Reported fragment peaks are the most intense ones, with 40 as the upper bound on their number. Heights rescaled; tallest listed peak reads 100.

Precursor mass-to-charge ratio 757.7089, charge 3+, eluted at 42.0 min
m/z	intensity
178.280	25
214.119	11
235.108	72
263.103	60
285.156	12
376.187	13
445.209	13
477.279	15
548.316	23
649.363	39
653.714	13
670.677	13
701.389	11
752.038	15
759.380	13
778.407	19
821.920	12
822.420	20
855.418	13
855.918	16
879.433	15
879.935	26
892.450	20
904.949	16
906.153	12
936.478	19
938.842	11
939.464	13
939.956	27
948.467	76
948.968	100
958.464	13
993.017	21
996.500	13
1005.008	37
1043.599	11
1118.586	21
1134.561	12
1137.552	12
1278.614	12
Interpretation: DFISVLRGMDGSTNETASSRK
Reliability: very strong
Error: +3.9 ppm
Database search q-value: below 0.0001
Protein match: RRP15-like protein (RRP15, Q9Y3B9)
Protein positions: 209-229
Taxon: Homo sapiens
Precursor neutral mass: 2270.105 Da
Residues the ladder does not order: D1-F2, L6-D10, G11-S12, S18-K21
Marked peaks: 235.108: a2 | 263.103: b2 | 376.187: b3 | 445.209: b4-H2O | 477.279: y4 | 548.316: y5 | 649.363: y6 | 752.038: precursor-NH3³⁺ | 778.407: y7 | 855.418: y16²⁺ | 855.918: y16²⁺ M+1 | 892.450: y8 | 904.949: y17²⁺ | 939.464: y18-H2O²⁺ | 939.956: y18-NH3²⁺ | 948.467: y18²⁺ | 948.968: y18²⁺ M+1 | 996.500: y19-NH3²⁺ | 1005.008: y19²⁺ | 1134.561: b10 | 1137.552: y11 | 1278.614: b12

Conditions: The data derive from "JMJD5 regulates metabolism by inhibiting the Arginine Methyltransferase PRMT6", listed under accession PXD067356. Organisms in this study: Homo sapiens and Mus musculus. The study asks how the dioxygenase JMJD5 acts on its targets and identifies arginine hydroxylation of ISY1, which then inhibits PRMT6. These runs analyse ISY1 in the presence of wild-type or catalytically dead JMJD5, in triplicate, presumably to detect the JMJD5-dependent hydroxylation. The sample: genotype: JMJD5 wild type. The digest was prepared with trypsin. Spectra were recorded on Orbitrap Fusion Lumos using HCD fragmentation.